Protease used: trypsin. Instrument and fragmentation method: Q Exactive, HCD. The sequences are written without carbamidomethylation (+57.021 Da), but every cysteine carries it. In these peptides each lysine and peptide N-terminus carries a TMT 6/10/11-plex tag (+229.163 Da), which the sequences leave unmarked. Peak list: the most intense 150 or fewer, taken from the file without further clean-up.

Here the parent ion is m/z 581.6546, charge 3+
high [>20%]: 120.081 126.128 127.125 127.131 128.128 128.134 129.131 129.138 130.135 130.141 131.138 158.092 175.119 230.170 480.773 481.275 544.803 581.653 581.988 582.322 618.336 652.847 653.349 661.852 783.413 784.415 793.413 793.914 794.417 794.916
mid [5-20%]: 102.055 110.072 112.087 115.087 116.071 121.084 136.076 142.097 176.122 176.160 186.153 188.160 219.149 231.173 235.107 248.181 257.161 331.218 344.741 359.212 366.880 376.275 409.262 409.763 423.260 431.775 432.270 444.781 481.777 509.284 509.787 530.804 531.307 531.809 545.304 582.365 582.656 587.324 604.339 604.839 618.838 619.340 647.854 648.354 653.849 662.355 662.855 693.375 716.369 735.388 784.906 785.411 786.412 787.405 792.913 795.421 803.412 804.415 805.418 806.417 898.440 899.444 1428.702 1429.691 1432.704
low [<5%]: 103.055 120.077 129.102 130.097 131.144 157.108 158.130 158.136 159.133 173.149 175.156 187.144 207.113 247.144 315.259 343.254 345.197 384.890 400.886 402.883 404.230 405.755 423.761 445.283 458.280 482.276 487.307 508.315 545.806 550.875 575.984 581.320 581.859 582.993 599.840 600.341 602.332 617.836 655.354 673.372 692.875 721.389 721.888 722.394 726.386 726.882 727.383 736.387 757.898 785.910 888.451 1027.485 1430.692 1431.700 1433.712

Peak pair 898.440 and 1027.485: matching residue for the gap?
The gap comes to 129.045. The residue that fits is glutamate (E), residue mass 129.043.

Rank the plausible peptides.
EKEDGAFSFVR (99%)

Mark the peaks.
175.119 y1+; 655.354 y5+; 726.386 y6+; 783.413 y7+; 898.440 y8+; 1027.485 y9+; 692.875 y10++; 359.212 b1+; 423.260 b3++; 480.773 b4++; 509.284 b5++; 544.803 b6++; 618.336 b7++; 661.852 b8++; 735.388 b9++; 157.108 y1-H2O+; 158.092 y1-NH3+; 257.161 y2-NH3+; 404.230 y3-NH3+; 652.847 b8-H2O++; 331.218 a1+; 581.653 precursor+++; 207.113 int. FS-CO; 219.149 int. FV-CO; 235.107 int. FS; 247.144 int. FV; 487.307 int. KE; 602.332 int. KED; 102.055 imm(E); 112.087 imm(R-NH3); 120.081 imm(F); 230.170 tag ion; 126.128 reporter ion; 127.125 reporter ion; 127.131 reporter ion; 128.128 reporter ion; 128.134 reporter ion; 129.131 reporter ion; 129.138 reporter ion; 130.135 reporter ion; 130.141 reporter ion; 131.138 reporter ion; 131.144 reporter ion; 121.084 imm(F) isotope; 176.122 y1+ isotope; 231.173 tag ion isotope; 423.761 b3++ isotope; 481.275 b4++ isotope; 481.777 b4++ 2nd isotope; 482.276 b4++ 3rd isotope; 509.787 b5++ isotope; 545.304 b6++ isotope; 545.806 b6++ 2nd isotope; 581.988 precursor+++ isotope; 582.322 precursor+++ 2nd isotope; 582.656 precursor+++ 3rd isotope; 618.838 b7++ isotope; 619.340 b7++ 2nd isotope; 653.349 b8-H2O++ isotope; 653.849 b8-H2O++ 2nd isotope; 662.355 b8++ isotope; 662.855 b8++ 2nd isotope; 784.415 y7+ isotope; 899.444 y8+ isotope

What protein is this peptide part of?
Sorting nexin-17 (Snx17, Q8BVL3), residues 167 to 177.

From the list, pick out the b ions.
b1, b3, b4, b5, b6, b7, b8 and b9.